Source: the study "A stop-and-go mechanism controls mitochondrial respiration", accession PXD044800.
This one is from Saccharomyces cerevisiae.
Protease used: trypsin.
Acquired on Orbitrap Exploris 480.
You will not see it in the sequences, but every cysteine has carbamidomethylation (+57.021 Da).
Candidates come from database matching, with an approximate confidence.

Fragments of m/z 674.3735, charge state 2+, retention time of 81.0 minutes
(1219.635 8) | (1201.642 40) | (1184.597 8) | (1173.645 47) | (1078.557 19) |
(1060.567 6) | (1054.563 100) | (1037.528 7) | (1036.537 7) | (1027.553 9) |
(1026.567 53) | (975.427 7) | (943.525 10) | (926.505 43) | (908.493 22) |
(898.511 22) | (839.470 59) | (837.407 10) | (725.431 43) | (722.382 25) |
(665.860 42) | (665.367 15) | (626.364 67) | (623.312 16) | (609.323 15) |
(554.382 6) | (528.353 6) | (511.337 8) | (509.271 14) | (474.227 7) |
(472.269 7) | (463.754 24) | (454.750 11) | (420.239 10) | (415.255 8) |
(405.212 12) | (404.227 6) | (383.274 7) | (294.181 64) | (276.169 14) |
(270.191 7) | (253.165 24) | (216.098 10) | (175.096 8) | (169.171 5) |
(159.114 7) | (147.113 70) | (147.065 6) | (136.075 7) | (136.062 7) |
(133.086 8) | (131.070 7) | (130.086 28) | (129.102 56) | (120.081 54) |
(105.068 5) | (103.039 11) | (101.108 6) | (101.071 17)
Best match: IRLQDVNSQFK
Match confidence: 0.99
Close rivals: none
Chemical formula: C59H98N18O18
Precursor mass error: +1.3 ppm
Intensity explained: 84%
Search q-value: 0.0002
Organism: Saccharomyces cerevisiae
Observed mass: 1346.732 Da
Order not shown by the fragments: I1-R2
Matched peaks:
y1	147.113
y2	294.181
y4	509.271
y5	623.312
y6	722.382
y7	837.407
y9	1078.557
b2	270.191
b3	383.274
b4	511.337
b5	626.364
b6	725.431
b7	839.470
b7++	420.239
b8	926.505
b8++	463.754
b9	1054.563
b10	1201.642
y1-H2O	129.102
y1-NH3	130.086
y2-H2O	276.169
y3-H2O	404.227
y3-NH3	405.212
y8-H2O++	474.227
b2-NH3	253.165
b8-H2O	908.493
b8-H2O++	454.750
b9-H2O	1036.537
b9-NH3	1037.528
b10-NH3	1184.597
a8	898.511
a9	1026.567
p-H2O++	665.367
p-NH3++	665.860
int(SQ)	216.098
imm Q	101.071
imm K	101.108
imm F	120.081